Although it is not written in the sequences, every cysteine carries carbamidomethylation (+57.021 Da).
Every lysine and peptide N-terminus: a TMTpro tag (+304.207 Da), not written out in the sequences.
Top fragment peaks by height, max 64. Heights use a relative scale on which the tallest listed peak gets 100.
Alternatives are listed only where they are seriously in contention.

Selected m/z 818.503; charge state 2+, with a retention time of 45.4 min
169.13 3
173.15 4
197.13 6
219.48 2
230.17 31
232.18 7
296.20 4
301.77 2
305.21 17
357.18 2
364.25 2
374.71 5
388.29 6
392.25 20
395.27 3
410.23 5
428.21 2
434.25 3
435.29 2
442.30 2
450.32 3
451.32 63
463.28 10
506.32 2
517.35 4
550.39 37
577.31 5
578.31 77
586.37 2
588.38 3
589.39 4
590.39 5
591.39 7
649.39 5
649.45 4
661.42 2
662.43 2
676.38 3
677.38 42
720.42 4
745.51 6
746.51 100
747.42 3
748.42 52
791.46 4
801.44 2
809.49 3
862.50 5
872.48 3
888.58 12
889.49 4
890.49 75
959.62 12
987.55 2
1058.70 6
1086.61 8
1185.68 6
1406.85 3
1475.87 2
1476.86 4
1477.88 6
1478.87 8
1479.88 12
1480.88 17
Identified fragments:
451.32: y1
550.39: y2
746.51: y4
888.58: y6
959.62: y7
1058.70: y8
392.25: b1
463.28: b2
578.31: b3
677.38: b4
748.42: b5
890.49: b7
987.55: b8
1086.61: b9
1185.68: b10
801.44: b6-H2O
872.48: b7-H2O
364.25: a1
435.29: a2
720.42: a5
862.50: a7
809.49: prec-H2O++
169.13: int(PV-CO)
197.13: int(PV)
296.20: int(PVV)
357.18: int(ADVA)
305.21: intact tag
Best match: SADVAAAPVVK (firm)
Formula: C61[13C]14H128N14[15N]4O21 | Theoretical neutral mass: 1634.9853 Da | Explained intensity: 75% | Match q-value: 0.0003

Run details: The sample analysed here came from Arabidopsis thaliana. Digestion enzyme: trypsin. These are HCD spectra acquired on Q Exactive HF.